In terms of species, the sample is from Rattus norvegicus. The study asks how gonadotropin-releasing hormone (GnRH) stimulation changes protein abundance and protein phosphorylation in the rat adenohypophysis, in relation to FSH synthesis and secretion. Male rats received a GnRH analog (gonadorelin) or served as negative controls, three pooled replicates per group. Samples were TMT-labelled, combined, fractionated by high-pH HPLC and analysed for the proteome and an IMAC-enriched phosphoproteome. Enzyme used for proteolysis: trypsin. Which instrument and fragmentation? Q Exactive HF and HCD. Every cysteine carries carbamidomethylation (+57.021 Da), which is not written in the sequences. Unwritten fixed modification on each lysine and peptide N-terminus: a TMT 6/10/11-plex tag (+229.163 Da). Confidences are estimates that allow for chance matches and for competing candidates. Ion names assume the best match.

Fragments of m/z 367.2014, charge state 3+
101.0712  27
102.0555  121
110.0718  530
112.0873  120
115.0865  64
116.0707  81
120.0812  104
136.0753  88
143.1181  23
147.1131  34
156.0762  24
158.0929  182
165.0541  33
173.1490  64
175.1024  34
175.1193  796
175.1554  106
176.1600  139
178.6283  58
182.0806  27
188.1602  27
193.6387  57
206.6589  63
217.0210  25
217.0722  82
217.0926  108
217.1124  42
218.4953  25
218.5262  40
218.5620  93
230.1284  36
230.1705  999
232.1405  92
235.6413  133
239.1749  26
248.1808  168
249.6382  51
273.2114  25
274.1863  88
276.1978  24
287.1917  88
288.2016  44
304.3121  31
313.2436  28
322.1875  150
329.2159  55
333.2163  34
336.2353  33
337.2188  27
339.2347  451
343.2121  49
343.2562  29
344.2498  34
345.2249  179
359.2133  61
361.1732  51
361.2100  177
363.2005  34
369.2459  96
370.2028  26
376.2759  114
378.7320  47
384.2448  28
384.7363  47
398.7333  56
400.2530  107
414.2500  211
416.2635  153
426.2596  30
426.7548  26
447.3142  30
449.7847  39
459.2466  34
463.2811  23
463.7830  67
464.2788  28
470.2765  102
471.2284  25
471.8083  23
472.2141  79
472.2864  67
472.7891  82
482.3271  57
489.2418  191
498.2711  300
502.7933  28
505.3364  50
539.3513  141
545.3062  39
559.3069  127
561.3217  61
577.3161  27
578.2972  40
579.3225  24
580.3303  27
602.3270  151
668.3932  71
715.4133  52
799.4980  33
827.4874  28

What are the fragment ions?
ion	m/z
y1	175.1193
y2	232.1405
y4	489.2418
y5	602.3270
b1	361.2100
b2	498.2711
b2(2+)	249.6382
y1-NH3	158.0929
y4-H2O	471.2284
y4-NH3	472.2141
a1	333.2163
a2	470.2765
imm(Q)	101.0712
imm(E)	102.0555
imm(H)	110.0718
imm(R-NH3)	112.0873
tag ion	230.1705

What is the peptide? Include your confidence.
- MHLQEGR (0.99)
Further peaks fit a co-eluting peptide: RLGEAAVR/3 at m/z 367.56, with y2 274.1863, y3 345.2249, y4 416.2635, y5 545.3062, y7 715.4133